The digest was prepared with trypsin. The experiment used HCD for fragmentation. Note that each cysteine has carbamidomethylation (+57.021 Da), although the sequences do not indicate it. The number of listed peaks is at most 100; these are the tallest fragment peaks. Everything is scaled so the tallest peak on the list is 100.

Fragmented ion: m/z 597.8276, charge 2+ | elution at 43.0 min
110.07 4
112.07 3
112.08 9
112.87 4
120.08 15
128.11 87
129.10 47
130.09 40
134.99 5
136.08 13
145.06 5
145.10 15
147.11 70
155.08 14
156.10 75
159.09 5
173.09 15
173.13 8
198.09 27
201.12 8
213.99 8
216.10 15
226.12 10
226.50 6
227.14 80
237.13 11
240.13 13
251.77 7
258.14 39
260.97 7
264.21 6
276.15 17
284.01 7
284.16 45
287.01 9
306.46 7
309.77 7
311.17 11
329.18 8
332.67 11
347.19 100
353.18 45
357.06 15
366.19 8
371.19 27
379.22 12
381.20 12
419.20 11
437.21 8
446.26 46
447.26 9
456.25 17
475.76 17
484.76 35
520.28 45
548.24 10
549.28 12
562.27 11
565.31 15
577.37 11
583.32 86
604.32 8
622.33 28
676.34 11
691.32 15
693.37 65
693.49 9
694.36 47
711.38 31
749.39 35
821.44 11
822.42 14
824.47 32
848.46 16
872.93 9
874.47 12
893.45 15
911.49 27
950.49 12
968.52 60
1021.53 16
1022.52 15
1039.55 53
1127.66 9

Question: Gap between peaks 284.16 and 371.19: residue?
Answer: It works out to 87.03, which fits serine (S) (residue mass 87.03).

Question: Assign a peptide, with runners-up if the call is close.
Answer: [+42.0106]-LAGSLQHVAEK
Certainty: very strong

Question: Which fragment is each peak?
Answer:
147.11  y1
276.15  y2
347.19  y3
446.26  y4
583.32  y5
711.38  y6
824.47  y7
911.49  y8
456.25  y8++
968.52  y9
484.76  y9++
1039.55  y10
520.28  y10++
156.10  b1
227.14  b2
284.16  b3
371.19  b4
749.39  b7
848.46  b8
129.10  y1-H2O
130.09  y1-NH3
258.14  y2-H2O
329.18  y3-H2O
565.31  y5-H2O
693.37  y6-H2O
694.36  y6-NH3
475.76  y9-H2O++
1022.52  y10-NH3
353.18  b4-H2O
366.19  b7-H2O++
128.11  a1
145.06  internal-GS
173.13  internal-SL-CO
198.09  internal-AGS-H2O
201.12  internal-SL
216.10  internal-AGS
237.13  internal-HV
437.21  internal-HVAE
110.07  Imm-H

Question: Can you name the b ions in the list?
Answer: b1, b2, b3, b4, b7 and b8.

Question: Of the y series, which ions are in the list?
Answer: y1, y2, y3, y4, y5, y6, y7, y8, y9 and y10.